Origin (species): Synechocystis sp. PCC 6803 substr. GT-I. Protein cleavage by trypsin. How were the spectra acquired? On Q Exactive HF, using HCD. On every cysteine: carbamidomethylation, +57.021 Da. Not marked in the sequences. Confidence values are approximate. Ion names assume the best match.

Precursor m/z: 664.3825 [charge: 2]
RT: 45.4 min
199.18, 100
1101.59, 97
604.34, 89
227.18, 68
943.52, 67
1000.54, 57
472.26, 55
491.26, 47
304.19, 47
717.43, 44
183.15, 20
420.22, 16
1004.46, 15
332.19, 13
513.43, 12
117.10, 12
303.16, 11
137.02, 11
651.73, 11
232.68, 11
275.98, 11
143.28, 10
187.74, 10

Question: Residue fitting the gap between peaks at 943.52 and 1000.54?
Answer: Gap of 57.02 observed, consistent with residue mass 57.02 for glycine (G).

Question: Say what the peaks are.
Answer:
y4: 420.22
y5: 491.26
y6: 604.34
y7: 717.43
y9: 943.52
y9^2+: 472.26
y10: 1000.54
y11: 1101.59
b2: 227.18
a2: 199.18

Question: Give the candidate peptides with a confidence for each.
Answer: LLTGPEILAGSTR (confidence 0.99)

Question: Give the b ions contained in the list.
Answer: b2.

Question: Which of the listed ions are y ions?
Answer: y4, y5, y6, y7, y9, y10 and y11.